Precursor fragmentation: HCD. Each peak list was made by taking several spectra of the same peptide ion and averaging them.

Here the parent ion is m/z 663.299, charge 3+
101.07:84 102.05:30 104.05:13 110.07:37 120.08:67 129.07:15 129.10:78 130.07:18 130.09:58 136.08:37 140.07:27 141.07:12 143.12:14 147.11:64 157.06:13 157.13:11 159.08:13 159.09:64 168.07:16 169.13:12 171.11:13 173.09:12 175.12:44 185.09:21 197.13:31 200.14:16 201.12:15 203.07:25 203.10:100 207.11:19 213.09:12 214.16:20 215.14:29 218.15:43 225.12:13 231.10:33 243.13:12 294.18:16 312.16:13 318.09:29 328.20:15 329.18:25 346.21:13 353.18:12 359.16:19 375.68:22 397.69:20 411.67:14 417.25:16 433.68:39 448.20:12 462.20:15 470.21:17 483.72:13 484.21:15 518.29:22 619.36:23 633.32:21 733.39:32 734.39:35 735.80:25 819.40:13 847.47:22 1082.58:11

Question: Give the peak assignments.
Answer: 147.11 -> y(1) +K | 218.15 -> y(2) +A | 346.21 -> y(3) +Q | 417.25 -> y(4) +A | 518.29 -> y(5) +T | 633.32 -> y(6) +D | 819.40 -> y(7) +W | 231.10 -> b(2) +TE | 359.16 -> b(3) +Q | 129.10 -> y(1)-H2O | 130.09 -> y(1)-NH3 | 200.14 -> y(2)-H2O | 201.12 -> y(2)-NH3 | 328.20 -> y(3)-H2O | 329.18 -> y(3)-NH3 | 213.09 -> b(2)-H2O | 203.10 -> a(2) | 101.07 -> Imm-Q | 102.05 -> Imm-E | 104.05 -> Imm-M | 159.09 -> Imm-W

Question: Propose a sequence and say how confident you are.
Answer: TEQLQLDTAMWDTAQAK + a potassium ion in place of a proton (+37.956 Da) (site open)
Reliability: almost certain, 99%